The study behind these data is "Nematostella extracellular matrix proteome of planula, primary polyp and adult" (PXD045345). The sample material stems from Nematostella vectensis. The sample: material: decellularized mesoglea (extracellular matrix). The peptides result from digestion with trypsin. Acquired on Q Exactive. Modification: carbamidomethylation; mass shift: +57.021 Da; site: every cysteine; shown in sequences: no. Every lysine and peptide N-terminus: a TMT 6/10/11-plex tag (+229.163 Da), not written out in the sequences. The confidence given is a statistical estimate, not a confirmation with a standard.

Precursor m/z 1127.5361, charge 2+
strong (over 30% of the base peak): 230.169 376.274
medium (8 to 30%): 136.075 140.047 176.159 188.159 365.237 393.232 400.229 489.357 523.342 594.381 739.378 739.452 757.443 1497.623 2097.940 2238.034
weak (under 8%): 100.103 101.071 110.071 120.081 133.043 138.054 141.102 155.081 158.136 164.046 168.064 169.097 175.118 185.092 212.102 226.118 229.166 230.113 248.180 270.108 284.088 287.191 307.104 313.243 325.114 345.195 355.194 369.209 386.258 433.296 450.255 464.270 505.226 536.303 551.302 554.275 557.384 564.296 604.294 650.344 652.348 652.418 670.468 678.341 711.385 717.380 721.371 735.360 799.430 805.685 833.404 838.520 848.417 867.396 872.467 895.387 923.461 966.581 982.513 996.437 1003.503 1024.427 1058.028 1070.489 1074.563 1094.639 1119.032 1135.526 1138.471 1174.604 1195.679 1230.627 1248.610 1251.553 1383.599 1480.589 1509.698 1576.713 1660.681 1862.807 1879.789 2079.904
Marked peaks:
376.274	y1 +K
523.342	y2 +F
594.381	y3 +A
757.443	y4 +Y
872.467	y5 +D
1003.503	y6 +M
1230.627	y9 +GGL
1576.713	y12 +GCE
393.232	b1 +Y
450.255	b2 +G
564.296	b3 +N
678.341	b4 +N
735.360	b5 +G
895.387	b6 +C
1024.427	b7 +E
1138.471	b9 +GG
1251.553	b10 +L
1497.623	b12 +MD
1660.681	b13 +Y
1480.589	b12-NH3
365.237	a1
536.303	a3
650.344	a4
867.396	a6
996.437	a7
1119.032	parent-NH3^2
120.081	imm F
133.043	imm C(cam)
136.075	imm Y
230.169	intact tag
Proposed peptide: YGNNGCEGGLMDYAFK, 0.99
Modified residues: only the fixed ones
Elemental formula: C93[13C]8H150N22[15N]2O30S2
Mass error: -1.1 ppm
Intensity explained: 46%
Backbone bonds with an ion: 14 of 15
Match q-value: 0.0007
Taxon: Nematostella vectensis
Observed mass: 2253.058 Da